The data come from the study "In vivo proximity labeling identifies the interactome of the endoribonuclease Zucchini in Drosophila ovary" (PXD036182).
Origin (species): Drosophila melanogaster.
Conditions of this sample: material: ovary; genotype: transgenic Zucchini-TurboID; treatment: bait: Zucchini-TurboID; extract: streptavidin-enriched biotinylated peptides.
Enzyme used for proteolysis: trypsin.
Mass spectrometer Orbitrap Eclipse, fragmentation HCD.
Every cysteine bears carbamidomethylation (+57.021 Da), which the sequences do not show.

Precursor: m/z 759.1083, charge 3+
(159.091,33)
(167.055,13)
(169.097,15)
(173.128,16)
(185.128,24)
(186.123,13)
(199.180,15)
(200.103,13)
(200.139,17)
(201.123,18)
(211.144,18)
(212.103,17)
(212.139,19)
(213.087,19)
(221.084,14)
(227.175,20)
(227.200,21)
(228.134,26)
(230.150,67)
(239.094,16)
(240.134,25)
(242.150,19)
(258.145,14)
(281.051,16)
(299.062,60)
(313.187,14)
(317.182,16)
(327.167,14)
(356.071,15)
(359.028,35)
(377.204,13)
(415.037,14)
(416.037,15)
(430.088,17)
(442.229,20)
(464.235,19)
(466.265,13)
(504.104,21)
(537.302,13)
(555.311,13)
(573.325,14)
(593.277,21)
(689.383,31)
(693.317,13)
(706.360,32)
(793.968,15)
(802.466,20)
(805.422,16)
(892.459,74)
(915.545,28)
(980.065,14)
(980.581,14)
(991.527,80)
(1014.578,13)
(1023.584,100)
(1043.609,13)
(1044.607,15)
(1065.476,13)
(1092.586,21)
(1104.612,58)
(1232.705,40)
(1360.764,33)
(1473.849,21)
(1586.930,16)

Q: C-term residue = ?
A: Lysine, K.

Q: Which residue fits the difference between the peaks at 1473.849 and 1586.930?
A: The distance between the peaks is 113.081, which fits the residue mass of leucine or isoleucine (L/I), 113.084.

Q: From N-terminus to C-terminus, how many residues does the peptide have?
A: It has 21 residues.

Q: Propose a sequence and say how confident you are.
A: TKSTASILIQKLVSVLESTEK (firm)

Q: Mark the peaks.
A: 377.204 = y3 +TEK; 464.235 = y4 +S; 593.277 = y5 +E; 706.360 = y6 +L; 805.422 = y7 +V; 892.459 = y8 +S; 991.527 = y9 +V; 1104.612 = y10 +L; 1232.705 = y11 +K; 1360.764 = y12 +Q; 1473.849 = y13 +I; 1586.930 = y14 +L; 793.968 = y14²⁺; 980.065 = y18²⁺; 1023.584 = y19²⁺ +S; 230.150 = b2 +TK; 317.182 = b3 +S; 159.091 = b3²⁺; 689.383 = b7; 802.466 = b8 +L; 915.545 = b9 +I; 1043.609 = b10 +Q; 258.145 = y2-H2O; 1014.578 = y19-H2O²⁺; 212.139 = b2-H2O; 173.128 = int SI-CO; 199.180 = int IL-CO; 201.123 = int SI; 227.175 = int IL; 242.150 = int IQ; 1044.607 = b10+i

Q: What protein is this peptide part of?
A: E3 ubiquitin-protein ligase Ufd4 (Ufd4, Q9VL06), residues 1015 to 1035.

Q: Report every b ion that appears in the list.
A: b2, b3, b7, b8, b9 and b10.

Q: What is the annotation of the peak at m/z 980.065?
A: Assignment for m/z 980.065: y18²⁺, i.e. the last 18 residues (TASILIQKLVSVLESTEK), charge 2+.

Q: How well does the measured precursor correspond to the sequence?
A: The deviation from the calculated m/z of 759.1088 is -0.7 ppm.